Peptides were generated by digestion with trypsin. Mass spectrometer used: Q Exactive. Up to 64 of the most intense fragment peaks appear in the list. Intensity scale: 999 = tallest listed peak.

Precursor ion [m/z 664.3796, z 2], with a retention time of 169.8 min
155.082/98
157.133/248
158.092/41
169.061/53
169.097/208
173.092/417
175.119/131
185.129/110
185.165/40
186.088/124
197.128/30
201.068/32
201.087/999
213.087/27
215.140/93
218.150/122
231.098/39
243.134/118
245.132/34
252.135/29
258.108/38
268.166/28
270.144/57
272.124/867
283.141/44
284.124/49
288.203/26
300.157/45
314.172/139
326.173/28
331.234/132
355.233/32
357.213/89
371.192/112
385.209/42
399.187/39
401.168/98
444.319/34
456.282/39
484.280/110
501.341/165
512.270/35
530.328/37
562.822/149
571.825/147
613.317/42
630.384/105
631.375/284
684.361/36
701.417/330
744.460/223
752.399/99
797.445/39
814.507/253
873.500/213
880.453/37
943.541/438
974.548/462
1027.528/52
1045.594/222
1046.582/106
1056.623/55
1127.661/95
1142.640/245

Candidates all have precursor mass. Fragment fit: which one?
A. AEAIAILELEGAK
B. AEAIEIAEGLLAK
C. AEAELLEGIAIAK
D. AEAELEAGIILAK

Selected: B, AEAIEIAEGLLAK. b and y ions matched: 7 for A, 13 for B, 9 for C and 9 for D.

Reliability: 99%
Labelled peaks:
157.133: int AI-28
173.092: a2
185.129: int AI
201.087: b2
215.140: int IE-28
218.150: y2
243.134: int IE
258.108: int AEG
272.124: b3
300.157: int EGL
314.172: int EAI
331.234: y3
355.233: int GLLA
357.213: a4
371.192: int IAEG
385.209: b4
444.319: y4
501.341: y5
630.384: y6
701.417: y7
814.507: y8
943.541: y9
1056.623: y10
1127.661: y11
Likely also present: ANPATEITELLR, 2+, precursor 664.36. Ions: y1 175.119, b2 186.088, b3 283.141, y2 288.203, y4 530.328, y5 631.375, y6 744.460, y7 873.500, y8 974.548, y9 1045.594, y10 1142.640